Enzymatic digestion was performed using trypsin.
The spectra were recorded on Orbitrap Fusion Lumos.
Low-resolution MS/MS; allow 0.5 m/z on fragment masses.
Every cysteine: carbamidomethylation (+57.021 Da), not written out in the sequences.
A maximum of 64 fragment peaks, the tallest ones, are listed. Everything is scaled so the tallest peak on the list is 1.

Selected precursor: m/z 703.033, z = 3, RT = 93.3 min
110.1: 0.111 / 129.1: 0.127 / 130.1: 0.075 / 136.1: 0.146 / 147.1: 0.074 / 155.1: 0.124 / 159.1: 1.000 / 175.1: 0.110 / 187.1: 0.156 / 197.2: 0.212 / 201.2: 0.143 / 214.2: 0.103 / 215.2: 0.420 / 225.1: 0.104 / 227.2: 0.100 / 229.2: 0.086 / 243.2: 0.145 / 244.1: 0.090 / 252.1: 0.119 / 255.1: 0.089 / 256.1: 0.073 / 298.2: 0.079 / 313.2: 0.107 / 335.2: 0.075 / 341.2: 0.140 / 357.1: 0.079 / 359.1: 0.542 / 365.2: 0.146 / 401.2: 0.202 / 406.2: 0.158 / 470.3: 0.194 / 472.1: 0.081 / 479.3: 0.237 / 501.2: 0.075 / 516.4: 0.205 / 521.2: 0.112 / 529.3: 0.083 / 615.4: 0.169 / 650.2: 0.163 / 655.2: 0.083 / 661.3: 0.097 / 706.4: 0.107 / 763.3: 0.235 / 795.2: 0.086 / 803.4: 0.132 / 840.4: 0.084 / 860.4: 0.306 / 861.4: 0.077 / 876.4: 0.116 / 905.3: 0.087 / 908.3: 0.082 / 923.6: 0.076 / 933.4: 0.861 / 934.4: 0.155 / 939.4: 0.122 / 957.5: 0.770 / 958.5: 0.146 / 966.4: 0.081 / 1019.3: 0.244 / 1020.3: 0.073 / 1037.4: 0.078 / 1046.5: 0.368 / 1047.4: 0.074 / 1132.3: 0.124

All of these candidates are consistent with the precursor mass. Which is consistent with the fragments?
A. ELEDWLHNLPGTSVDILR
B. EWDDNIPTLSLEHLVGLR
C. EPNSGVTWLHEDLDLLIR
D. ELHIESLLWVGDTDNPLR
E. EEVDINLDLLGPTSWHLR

A (ELEDWLHNLPGTSVDILR). The matched b and y ions number 14 for A, 1 for B, 6 for C, 3 for D and 1 for E.

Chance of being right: 99%
Peak assignments:
110.1,H immonium
159.1,W immonium
175.1,y1+
201.2,y3++
215.2,a2+
225.1,b2-H2O+
243.2,b2+
401.2,y3+
479.3,y9++ or y13+++
516.4,y4+
615.4,y5+
655.2,b5-H2O+
661.3,y12++
803.4,y7+
860.4,y8+
861.4,y8+ isotope
905.3,b7-H2O+
923.6,b7+
933.4,y16++
957.5,y9+
958.5,y9+ isotope
1037.4,b8+